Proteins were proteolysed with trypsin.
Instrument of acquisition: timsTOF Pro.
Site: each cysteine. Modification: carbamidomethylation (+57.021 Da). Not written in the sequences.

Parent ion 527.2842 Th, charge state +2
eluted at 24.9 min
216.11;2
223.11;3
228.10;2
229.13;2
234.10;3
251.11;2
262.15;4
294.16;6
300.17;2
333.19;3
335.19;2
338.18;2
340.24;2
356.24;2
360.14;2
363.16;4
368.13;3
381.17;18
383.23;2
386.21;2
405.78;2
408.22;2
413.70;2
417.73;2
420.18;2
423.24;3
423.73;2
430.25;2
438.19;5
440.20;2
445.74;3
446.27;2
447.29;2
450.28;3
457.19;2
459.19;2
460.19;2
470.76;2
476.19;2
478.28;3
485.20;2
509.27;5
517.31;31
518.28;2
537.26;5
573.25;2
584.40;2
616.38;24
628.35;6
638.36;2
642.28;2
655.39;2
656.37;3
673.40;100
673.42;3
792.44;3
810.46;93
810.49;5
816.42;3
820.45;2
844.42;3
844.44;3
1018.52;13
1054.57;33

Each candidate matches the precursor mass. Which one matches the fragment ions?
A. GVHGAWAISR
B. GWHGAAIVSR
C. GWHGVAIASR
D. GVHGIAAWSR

Chosen: C (GWHGVAIASR).

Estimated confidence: 99%
Marked peaks: 216.11 a2, 262.15 y2, 294.16 int(HGV), 300.17 y6-NH3(2+), 333.19 y3, 363.16 b3-H2O, 381.17 b3, 420.18 b4-H2O, 438.19 b4, 446.27 y4, 517.31 y5, 518.28 p-H2O(2+), 537.26 b5, 616.38 y6, 655.39 y7-H2O, 656.37 y7-NH3, 673.40 y7, 792.44 y8-H2O, 810.46 y8